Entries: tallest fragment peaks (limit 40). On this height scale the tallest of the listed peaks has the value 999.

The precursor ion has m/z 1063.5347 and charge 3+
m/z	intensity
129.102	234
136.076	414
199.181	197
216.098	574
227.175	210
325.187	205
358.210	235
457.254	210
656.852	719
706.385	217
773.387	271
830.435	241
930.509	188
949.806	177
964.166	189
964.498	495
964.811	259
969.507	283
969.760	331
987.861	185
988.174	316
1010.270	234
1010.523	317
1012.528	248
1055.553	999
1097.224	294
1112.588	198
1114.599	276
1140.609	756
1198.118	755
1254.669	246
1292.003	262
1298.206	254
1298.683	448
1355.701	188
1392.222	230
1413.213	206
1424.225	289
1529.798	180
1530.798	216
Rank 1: LSYDDSLDGISYTFSIVPQALGKEERER, probability 90%
Chemical formula: C140H218N36O49
Theoretical neutral mass: 3187.5673 Da
Mass error: +4.7 ppm
Backbone bonds with an ion: 10 of 27
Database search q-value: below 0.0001
Peaks accounted for:
656.852  y11(2+)
706.385  y12(2+)
930.509  y16(2+)
1055.553  y18(2+)
1140.609  y20(2+)
1198.118  y21(2+)
1254.669  y22(2+)
1298.206  y23(2+)
1355.701  y24(2+)
1413.213  y25(2+)
325.187  internal-VPQ
136.076  imm Y

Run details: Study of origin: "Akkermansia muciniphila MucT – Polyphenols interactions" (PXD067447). Biological source: Akkermansia muciniphila ATCC BAA-835. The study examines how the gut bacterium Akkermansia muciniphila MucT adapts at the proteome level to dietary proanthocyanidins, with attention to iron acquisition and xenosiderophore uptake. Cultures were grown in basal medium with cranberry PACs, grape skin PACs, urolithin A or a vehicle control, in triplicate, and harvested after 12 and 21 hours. Conditions of this sample: strain: MucT (ATCC BAA-835); material: cells; medium: basal medium; treatment: vehicle control; time: 12 h. Peptides were produced with trypsin as the protease. Mass spectrometer: Orbitrap Exploris 480. Fragmentation method: HCD.